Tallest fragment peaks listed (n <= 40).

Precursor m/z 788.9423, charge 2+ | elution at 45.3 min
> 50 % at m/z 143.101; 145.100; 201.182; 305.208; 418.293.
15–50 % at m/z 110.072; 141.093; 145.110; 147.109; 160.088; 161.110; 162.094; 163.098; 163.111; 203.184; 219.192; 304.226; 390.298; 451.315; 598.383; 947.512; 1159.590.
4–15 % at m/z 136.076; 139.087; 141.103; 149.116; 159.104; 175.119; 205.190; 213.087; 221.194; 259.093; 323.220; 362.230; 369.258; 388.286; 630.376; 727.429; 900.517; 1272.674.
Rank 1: [iTRAQ8plex]-LPDGYEFK[iTRAQ8plex] (confidence 99%)
Mods: an iTRAQ 8-plex tag on the N-terminus and an iTRAQ 8-plex tag on K8 | Molecular formula: C60[13C]14H113N15[15N]2O20 | Theoretical neutral mass: 1575.8758 Da | From protein: Galectin-1 (LGALS1, P09382) | Protein positions: 101-108 | Taxon: Homo sapiens | Precursor neutral mass: 1575.870 Da
Identified fragments: 451.315 [y1], 598.383 [y2], 727.429 [y3], 947.512 [y5], 1159.590 [y7], 418.293 [b1], 630.376 [b3], 390.298 [a1], 136.076 [Imm-Y]

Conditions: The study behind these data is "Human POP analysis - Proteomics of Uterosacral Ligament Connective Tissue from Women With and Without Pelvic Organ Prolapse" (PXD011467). The sample was taken from Homo sapiens. The peptides come from proteins digested with trypsin. Data were collected on Q Exactive.